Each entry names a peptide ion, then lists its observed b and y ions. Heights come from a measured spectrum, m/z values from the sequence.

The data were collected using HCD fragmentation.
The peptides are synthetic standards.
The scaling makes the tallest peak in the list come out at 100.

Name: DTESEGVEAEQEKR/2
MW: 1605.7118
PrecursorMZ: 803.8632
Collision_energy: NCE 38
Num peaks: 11
175.119 40 y(1)
217.082 46 b(2)
303.214 23 y(2)
560.315 21 y(4)
689.358 33 y(5)
760.395 56 y(6)
889.437 100 y(7)
988.506 26 y(8)
1045.527 91 y(9)
1174.570 22 y(10)
1261.602 23 y(11)

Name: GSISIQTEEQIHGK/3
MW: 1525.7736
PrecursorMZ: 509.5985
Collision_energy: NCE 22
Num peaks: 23
145.061 5 b(2)
147.113 1 y(1)
204.134 3 y(2)
258.145 2 b(3)
291.672 1 y(5)²⁺
341.193 2 y(3)
345.177 4 b(4)
356.193 1 y(6)²⁺
420.714 1 y(7)²⁺
454.277 1 y(4)
458.261 1 b(5)
471.238 3 y(8)²⁺
535.267 15 y(9)²⁺
582.336 1 y(5)
591.809 20 y(10)²⁺
635.325 100 y(11)²⁺
662.331 1 b(12)²⁺
687.367 1 b(7)
691.867 32 y(12)²⁺
711.378 2 y(6)
840.421 2 y(7)
941.469 5 y(8)
1069.527 2 y(9)

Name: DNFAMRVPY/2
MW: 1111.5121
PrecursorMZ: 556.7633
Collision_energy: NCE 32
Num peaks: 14
182.081 11 y(1)
230.077 84 b(2)
279.134 91 y(2)
368.166 4 b(6)²⁺
377.146 19 b(3)
378.202 5 y(3)
442.228 3 y(7)²⁺
448.183 4 b(4)
534.303 26 y(4)
665.344 83 y(5)
735.324 31 b(6)
736.381 100 y(6)
834.393 23 b(7)
883.449 49 y(7)

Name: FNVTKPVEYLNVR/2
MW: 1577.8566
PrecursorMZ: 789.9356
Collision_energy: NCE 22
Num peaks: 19
175.119 2 y(1)
262.119 15 b(2)
361.187 14 b(3)
388.230 1 y(3)
462.235 26 b(4)
501.314 1 y(4)
559.322 7 y(9)²⁺
590.330 15 b(5)
609.846 10 y(10)²⁺
659.380 12 y(11)²⁺
664.378 5 y(5)
716.401 3 y(12)²⁺
793.420 3 y(6)
892.489 1 y(7)
915.493 4 b(8)
989.541 100 y(8)
1117.636 9 y(9)
1218.684 10 y(10)
1317.753 1 y(11)

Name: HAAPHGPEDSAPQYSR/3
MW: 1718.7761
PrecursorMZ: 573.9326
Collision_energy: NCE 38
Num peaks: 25
175.119 33 y(1)
209.103 38 b(2)
257.630 31 b(5)²⁺
280.140 35 b(3)
286.140 28 b(6)²⁺
325.666 26 y(5)²⁺
377.193 17 b(4)
399.188 8 b(8)²⁺
425.214 14 y(3)
456.702 20 b(9)²⁺
500.218 18 b(10)²⁺
514.252 19 b(5)
526.736 9 y(9)²⁺
553.273 25 y(4)
571.274 17 b(6)
575.262 13 y(10)²⁺
650.326 100 y(5)
672.302 17 y(12)²⁺
720.829 15 y(13)²⁺
721.363 25 y(6)
808.395 45 y(7)
923.422 38 y(8)
1052.464 22 y(9)
1149.517 18 y(10)
1206.539 29 y(11)

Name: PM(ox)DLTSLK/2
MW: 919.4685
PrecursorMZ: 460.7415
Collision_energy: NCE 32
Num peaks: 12
147.113 100 y(1)
245.095 44 b(2)
260.197 27 y(2)
347.229 25 y(3)
360.122 53 b(3)
448.277 26 y(4)
473.206 25 b(4)
561.361 29 y(5)
574.254 11 b(5)
661.286 15 b(6)
676.388 90 y(6)
823.423 56 y(7)

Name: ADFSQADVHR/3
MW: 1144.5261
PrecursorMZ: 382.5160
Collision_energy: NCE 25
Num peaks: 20
156.593 3 y(2)²⁺
175.119 27 y(1)
187.071 56 b(2)
206.127 16 y(3)²⁺
263.640 4 y(4)²⁺
299.159 10 y(5)²⁺
312.178 32 y(2)
334.140 3 b(3)
363.188 20 y(6)²⁺
406.704 89 y(7)²⁺
411.246 39 y(3)
421.172 2 b(4)
480.238 49 y(8)²⁺
526.273 49 y(4)
537.752 20 y(9)²⁺
549.230 4 b(5)
597.310 100 y(5)
620.267 1 b(6)
725.369 33 y(6)
812.401 36 y(7)

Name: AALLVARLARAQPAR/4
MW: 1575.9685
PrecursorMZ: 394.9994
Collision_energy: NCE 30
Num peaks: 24
143.081 6 b(2)
172.108 1 y(3)²⁺
175.119 3 y(1)
256.166 1 b(3)
343.209 1 y(3)
346.881 1 y(9)³⁺
349.706 1 y(6)²⁺
369.250 1 b(4)
370.560 2 y(10)³⁺
385.225 1 y(7)²⁺
403.583 14 y(11)³⁺
440.292 1 b(9)²⁺
441.277 41 y(12)³⁺
444.614 1 b(13)³⁺
468.293 1 b(14)³⁺
471.267 1 y(4)
478.972 100 y(13)³⁺
502.651 49 y(14)³⁺
519.818 1 y(9)²⁺
542.305 1 y(5)
555.336 1 y(10)²⁺
604.870 1 y(11)²⁺
661.412 1 y(12)²⁺
666.417 1 b(13)²⁺